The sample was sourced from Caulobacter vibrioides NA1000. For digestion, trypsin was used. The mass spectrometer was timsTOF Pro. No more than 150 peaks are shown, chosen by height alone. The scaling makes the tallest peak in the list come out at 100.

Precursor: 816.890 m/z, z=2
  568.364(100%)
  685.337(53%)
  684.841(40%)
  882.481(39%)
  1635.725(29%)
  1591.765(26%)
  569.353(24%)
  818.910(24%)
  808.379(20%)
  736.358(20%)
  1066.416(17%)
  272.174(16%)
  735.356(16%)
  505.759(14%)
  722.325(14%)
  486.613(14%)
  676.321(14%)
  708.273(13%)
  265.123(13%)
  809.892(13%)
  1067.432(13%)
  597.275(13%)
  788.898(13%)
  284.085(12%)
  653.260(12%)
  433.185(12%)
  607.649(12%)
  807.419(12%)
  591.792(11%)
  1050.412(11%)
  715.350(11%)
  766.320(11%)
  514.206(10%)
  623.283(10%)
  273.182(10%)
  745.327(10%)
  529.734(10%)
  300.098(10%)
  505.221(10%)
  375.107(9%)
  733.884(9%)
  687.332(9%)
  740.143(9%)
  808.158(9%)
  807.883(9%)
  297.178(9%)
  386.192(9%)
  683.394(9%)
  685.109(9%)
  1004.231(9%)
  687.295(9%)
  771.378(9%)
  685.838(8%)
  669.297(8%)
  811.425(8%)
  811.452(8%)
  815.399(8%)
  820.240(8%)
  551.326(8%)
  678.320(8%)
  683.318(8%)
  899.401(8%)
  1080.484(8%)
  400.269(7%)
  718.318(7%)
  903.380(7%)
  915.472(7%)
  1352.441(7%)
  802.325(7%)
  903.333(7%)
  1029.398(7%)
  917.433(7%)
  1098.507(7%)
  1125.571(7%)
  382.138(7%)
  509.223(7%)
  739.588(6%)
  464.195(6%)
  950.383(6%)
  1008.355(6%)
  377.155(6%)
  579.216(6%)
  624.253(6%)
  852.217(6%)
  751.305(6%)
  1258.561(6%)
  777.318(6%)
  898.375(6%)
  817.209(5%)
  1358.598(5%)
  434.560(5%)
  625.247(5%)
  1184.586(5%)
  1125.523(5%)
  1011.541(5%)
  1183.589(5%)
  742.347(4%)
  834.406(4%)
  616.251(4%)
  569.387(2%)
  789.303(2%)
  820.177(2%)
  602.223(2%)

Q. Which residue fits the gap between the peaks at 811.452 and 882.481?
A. Subtraction gives 71.029, which matches the residue mass of alanine (A) (71.037).

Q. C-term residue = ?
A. Residue: arginine (R).

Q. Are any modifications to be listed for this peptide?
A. No, nothing to report.

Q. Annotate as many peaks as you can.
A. 568.364 (y5); 685.337 (y12(2+) iso1); 684.841 (y12(2+)); 882.481 (y8); 808.379 (parent-17(2+)); 272.174 (y2); 735.356 (y13(2+)); 676.321 (y12-17(2+)); 265.123 (b2); 433.185 (b3-18); 591.792 (y11(2+)); 807.883 (parent-18(2+)); 683.394 (y6); 685.838 (y12(2+) iso2); 811.452 (y7); 551.326 (y5-17); 400.269 (y3); 1125.571 (y10); 950.383 (b8); 751.305 (b6)

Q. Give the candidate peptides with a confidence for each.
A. YTWGDQAQDPAKPR
Probability: 99%

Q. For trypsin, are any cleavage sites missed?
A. Zero.

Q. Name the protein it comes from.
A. Formylglycine-generating sulfatase (CCNA_01231, A0A0H3C7M5), residues 200 to 213.